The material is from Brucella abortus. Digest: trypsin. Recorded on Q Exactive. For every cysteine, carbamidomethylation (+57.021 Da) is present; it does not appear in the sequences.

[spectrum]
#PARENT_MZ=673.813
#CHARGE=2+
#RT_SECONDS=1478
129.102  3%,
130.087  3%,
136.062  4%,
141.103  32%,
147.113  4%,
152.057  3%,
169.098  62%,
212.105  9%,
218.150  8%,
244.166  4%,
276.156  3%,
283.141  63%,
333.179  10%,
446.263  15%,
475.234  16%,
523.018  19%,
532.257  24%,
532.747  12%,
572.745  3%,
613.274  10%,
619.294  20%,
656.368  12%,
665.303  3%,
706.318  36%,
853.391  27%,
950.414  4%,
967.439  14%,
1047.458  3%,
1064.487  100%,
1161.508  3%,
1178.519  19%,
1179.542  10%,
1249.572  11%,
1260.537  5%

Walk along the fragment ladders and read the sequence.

The precursor sits at m/z 673.813 with charge 2+, so the neutral mass is 1345.611 Da.

We read the y series from the C-terminus, starting from water plus a proton (19.018):
y1 147.113: +128.095 = K
y2 218.150: +71.037 = A
y4 475.234: +257.084 = a gap consistent with C(+57.02) + P, or E + Q
y5 532.257: +57.023 = G
y6 619.294: +87.037 = S
y7 706.318: +87.024 = S
y8 853.391: +147.073 = F
y9 967.439: +114.048 = N
y10 1064.487: +97.048 = P
y12 1249.572: +185.085 = a gap consistent with A + N, or G + Q
What is left from the last y ion to MH+: 97.05 = P

Reading the b ions from the N-terminus, with a proton (1.007) as the start:
b2 169.098: +168.091 = a gap consistent with A + P
b3 283.141: +114.043 = N

From b 169.098, y 1249.572 and the neutral mass: 71.04 = A

Partial sequence: PANPNFSSG[gap 257.084]AK.

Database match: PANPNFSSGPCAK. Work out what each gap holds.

PC[Carbamidomethyl] weighs 257.083, for the gap of 257.084.
Total: 1345.608 Da calculated, 1345.611 Da from the precursor.

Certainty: 99%
Fragment assignments:
1064.487: y10
283.141: b3
169.098: b2
706.318: y7
141.103: a2
853.391: y8
532.257: y5
619.294: y6
475.234: y4
967.439: y9
532.747: y10++
1249.572: y12
212.105: int(NP)
218.150: y2
147.113: y1
950.414: y9-NH3
1161.508: y11-NH3
665.303: parent-NH3++
129.102: y1-H2O
1047.458: y10-NH3
130.087: y1-NH3